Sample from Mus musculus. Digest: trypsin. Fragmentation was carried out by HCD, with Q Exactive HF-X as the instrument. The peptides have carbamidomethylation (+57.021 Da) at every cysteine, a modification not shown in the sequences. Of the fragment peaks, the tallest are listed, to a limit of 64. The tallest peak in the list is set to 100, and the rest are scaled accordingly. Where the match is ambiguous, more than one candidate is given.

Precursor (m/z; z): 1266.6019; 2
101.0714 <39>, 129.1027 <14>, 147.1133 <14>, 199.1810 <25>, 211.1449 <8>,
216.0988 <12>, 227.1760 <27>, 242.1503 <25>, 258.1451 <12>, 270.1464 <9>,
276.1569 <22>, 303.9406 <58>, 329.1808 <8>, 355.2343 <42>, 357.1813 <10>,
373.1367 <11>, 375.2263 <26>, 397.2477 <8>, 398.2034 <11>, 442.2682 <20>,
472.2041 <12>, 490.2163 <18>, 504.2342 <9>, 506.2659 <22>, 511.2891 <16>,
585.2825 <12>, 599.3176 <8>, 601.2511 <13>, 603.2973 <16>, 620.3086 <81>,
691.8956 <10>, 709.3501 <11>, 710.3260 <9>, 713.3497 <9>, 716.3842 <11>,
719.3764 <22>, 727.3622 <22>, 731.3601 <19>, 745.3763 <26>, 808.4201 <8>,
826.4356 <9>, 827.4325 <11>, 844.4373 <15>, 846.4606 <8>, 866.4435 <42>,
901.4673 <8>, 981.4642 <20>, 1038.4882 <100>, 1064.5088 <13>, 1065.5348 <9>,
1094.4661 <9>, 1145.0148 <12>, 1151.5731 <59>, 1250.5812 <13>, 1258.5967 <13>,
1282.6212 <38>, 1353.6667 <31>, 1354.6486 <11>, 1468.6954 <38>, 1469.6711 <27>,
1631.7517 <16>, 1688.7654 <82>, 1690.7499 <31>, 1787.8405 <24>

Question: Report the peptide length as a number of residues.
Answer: Number of residues: 23.

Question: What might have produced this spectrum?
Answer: ILQSSSEVGYDAMLGDFVNMVEK (99%)

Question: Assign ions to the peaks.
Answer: immonium Q = 101.0714, y1-H2O = 129.1027, y1 = 147.1133, a2 = 199.1810, QS internal = 216.0988, b2 = 227.1760, LQ internal = 242.1503, y2-H2O = 258.1451, y2 = 276.1569, LQS internal = 329.1808, b3 = 355.2343, y3 = 375.2263, b4 = 442.2682, y4 = 506.2659, b5-H2O = 511.2891, y5 = 620.3086, y6 = 719.3764, b7-H2O = 727.3622, b7 = 745.3763, b8-H2O = 826.4356, b8 = 844.4373, y7 = 866.4435, b9 = 901.4673, y8 = 981.4642, y9 = 1038.4882, y21-NH3++ = 1145.0148, y10 = 1151.5731, b12 = 1250.5812, y11 = 1282.6212, y12 = 1353.6667, y13 = 1468.6954, y14 = 1631.7517, y15 = 1688.7654, y16 = 1787.8405

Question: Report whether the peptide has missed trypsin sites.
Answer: Missed cleavages: none.